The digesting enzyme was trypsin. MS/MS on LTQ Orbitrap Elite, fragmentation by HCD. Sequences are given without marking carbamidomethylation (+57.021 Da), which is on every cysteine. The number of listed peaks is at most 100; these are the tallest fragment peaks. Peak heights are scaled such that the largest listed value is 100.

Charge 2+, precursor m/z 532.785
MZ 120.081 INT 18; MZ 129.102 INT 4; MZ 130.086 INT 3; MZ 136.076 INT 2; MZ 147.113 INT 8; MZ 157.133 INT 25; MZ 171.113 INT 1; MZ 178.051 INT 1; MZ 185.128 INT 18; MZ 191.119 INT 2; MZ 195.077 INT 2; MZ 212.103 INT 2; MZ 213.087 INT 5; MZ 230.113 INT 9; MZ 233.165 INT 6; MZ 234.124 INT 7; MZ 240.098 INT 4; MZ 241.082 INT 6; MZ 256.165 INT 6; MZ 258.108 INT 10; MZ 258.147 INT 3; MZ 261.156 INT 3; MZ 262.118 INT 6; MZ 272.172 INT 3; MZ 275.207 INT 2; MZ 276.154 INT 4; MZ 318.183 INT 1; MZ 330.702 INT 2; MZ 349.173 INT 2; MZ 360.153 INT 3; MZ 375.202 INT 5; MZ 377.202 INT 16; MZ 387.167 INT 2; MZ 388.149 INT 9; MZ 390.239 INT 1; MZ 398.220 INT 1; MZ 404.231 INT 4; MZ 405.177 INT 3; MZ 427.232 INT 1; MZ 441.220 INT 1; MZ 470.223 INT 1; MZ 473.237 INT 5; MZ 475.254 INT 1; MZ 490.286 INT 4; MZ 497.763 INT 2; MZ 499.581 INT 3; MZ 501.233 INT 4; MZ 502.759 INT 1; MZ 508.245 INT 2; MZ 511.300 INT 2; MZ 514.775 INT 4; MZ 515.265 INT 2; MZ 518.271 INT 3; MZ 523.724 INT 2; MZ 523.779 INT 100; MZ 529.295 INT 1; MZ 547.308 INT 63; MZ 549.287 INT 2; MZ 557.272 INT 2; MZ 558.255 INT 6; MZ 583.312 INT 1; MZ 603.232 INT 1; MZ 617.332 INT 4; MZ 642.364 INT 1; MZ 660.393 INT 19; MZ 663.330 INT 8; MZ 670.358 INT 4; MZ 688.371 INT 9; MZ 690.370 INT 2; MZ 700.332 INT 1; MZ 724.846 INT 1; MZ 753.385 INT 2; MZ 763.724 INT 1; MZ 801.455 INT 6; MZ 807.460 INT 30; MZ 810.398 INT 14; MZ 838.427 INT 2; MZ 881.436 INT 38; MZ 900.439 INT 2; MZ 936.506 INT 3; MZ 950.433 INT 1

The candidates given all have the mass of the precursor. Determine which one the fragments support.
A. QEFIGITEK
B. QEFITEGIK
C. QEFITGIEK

QEFIGITEK, choice A.

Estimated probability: 99%
Ion assignments: 120.081 imm. F, 129.102 y1-H2O, 130.086 y1-NH3, 147.113 y1, 171.113 int IG, 230.113 a2, 240.098 b2-H2O, 241.082 b2-NH3, 258.108 b2, 258.147 y2-H2O, 276.154 y2, 318.183 int FIG, 330.702 y6++, 377.202 y3, 387.167 b3-H2O, 388.149 b3-NH3, 404.231 y7++, 405.177 b3, 490.286 y4, 501.233 b4-NH3, 523.779 p-H2O++, 529.295 y5-H2O, 547.308 y5, 557.272 b5-H2O, 558.255 b5-NH3, 660.393 y6, 670.358 b6-H2O, 688.371 b6, 807.460 y7, 900.439 b8-H2O, 936.506 y8
Likely also present: ALAFNSISDK/2 at m/z 533.28, with 185.128 b2, 256.165 b3, 349.173 y3, 549.287 y5, 663.330 y6, 810.398 y7, 881.436 y8